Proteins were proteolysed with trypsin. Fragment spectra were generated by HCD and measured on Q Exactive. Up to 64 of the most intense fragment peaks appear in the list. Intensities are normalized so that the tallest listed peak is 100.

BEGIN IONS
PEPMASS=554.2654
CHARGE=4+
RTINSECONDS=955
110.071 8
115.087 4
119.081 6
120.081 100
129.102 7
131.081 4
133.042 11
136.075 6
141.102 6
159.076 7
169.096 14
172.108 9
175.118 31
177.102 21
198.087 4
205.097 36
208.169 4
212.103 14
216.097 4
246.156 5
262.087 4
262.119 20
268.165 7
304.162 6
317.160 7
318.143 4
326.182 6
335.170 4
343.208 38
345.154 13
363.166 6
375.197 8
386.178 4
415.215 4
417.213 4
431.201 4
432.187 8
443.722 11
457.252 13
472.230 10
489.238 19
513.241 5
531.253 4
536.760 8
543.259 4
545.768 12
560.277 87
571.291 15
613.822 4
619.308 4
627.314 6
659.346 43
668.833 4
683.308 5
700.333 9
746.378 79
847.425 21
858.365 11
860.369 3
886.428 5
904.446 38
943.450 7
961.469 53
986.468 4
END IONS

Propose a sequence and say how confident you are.
ASYHGNLDKPAVTC(+57.02)ENNPAR 99%

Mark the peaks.
110.071 = imm H; 131.081 = a2; 133.042 = imm C(cam); 136.075 = imm Y; 159.076 = b2; 172.108 = y3++; 175.118 = y1; 246.156 = y2; 268.165 = PAV internal; 326.182 = y3-NH3; 343.208 = y3; 363.166 = b7-H2O++; 432.187 = AVTC(+57.02) internal; 457.252 = y4; 571.291 = y5; 627.314 = b12++; 668.833 = b13-H2O++; 683.308 = y6-NH3; 700.333 = y6; 858.365 = b8; 860.369 = y7; 986.468 = b9

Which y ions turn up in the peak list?
y1, y2, y3, y4, y5, y6 and y7.

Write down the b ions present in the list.
b2, b8, b9 and b12.

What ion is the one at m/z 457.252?
The m/z 457.252 peak is y4, meaning the last 4 residues (NPAR), charge 1+.

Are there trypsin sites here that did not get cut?
The peptide contains none.